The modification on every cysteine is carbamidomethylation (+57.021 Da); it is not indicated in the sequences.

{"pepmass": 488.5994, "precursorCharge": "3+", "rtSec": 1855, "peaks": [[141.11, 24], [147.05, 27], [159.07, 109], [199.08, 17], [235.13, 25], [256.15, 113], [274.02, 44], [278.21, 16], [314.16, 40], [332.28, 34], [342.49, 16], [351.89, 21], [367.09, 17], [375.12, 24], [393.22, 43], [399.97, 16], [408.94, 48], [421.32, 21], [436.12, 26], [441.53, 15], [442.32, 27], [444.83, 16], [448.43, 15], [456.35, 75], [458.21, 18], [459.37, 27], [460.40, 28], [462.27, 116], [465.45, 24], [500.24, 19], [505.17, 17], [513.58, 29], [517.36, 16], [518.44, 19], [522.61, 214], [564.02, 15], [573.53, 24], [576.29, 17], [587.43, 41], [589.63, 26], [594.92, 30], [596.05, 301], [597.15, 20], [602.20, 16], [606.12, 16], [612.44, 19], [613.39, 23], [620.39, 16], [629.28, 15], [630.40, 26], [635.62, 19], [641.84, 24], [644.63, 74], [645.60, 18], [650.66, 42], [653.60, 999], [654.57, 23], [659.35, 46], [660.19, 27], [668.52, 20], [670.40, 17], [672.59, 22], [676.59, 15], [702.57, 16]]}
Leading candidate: GTDFNLNELKGKK
Match confidence: very strong, 99%
Next best: none
Elemental formula: C64H106N18O21 | Theoretical neutral mass: 1462.7780 Da | Mass error: -1.1 ppm | Explained intensity: 62% | Cleavages seen: 10 of 12 | Measured neutral mass: 1462.776 Da | Order not fixed by the main ion series: G1-T2, G11-K12
Ion assignments:
ion	m/z
y1	147.05
y3	332.28
y4	460.40
y5	573.53
y6²⁺	351.89
y7²⁺	408.94
y8²⁺	465.45
y9²⁺	522.61
y10²⁺	596.05
y11²⁺	653.60
b2	159.07
b3	274.02
b12²⁺	659.35
y4-H2O	442.32
b3-H2O	256.15

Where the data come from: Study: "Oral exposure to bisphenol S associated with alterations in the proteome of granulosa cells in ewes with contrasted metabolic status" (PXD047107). organism=Ovis aries. Sample conditions: strain: Ile-de-France; material: granulosa cells from preovulatory follicles; fraction: gel band 1. The proteins were cleaved with trypsin. The mass spectrometer was LTQ Orbitrap Velos. The fragment scans are low resolution (about ±0.5 m/z).